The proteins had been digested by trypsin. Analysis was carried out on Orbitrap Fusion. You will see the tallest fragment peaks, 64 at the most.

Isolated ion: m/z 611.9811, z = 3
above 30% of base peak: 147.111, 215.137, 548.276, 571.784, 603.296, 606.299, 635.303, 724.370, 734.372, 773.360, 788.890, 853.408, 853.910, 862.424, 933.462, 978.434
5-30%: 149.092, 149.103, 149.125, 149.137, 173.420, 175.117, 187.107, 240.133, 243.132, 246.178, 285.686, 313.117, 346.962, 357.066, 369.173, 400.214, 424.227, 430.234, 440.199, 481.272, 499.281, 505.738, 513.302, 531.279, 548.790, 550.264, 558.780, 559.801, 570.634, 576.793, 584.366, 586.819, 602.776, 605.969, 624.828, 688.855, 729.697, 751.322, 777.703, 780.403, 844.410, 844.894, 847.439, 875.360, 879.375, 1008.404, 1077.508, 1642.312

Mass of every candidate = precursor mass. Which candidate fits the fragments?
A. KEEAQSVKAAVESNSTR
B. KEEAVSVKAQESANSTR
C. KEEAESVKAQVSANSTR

KEEAESVKAQVSANSTR (C).

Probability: 0.99
Ions assigned: y1 175.117, y5 548.276, y6 635.303, y7 734.372, y8 862.424, y9 933.462, y10++ 531.279, y13++ 688.855, y14++ 724.370, y15++ 788.890, y16++ 853.408, b7 773.360, y8-H2O 844.410, y16-NH3++ 844.894, b2-H2O 240.133, b3-H2O 369.173, precursor-H2O+++ 605.969, precursor-NH3+++ 606.299, int SV 187.107, y16++ isotope 853.910